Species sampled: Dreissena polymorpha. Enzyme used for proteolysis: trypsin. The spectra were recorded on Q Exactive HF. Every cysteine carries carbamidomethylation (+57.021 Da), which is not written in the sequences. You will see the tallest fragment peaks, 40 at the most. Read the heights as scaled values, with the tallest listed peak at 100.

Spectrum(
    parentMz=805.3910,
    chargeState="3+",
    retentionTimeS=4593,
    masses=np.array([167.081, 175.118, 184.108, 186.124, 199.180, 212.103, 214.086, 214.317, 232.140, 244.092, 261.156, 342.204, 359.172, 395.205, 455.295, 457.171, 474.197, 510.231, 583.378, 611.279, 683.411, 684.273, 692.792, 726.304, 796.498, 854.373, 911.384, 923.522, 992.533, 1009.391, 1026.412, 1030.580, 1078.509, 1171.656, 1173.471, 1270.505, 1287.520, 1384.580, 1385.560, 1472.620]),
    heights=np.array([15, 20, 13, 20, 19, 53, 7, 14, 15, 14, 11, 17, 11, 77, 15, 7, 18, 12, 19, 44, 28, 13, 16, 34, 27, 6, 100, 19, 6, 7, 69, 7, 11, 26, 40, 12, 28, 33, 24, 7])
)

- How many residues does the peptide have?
  21 residues long.

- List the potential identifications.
  NVKLEVLFSPNFDGQDTDYGR - high, 99%

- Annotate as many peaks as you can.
  175.118 y(1), 232.140 y(2), 395.205 y(3), 510.231 y(4), 611.279 y(5), 726.304 y(6), 854.373 y(7), 911.384 y(8), 1026.412 y(9), 1173.471 y(10), 1287.520 y(11), 1384.580 y(12), 692.792 y(12)(2+), 455.295 b(4), 683.411 b(6), 342.204 b(6)(2+), 796.498 b(7), 1030.580 b(9), 1009.391 y(9)-NH3, 1270.505 y(11)-NH3, 684.273 y(12)-NH3(2+), 186.124 a(2), 184.108 internal-PN-CO, 212.103 internal-PN, 244.092 internal-QD, 359.172 internal-PNF, 474.197 internal-PNFD

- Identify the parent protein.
  Uncharacterized protein (DPMN_031592, A0A9D4M2L8), residues 404 to 424.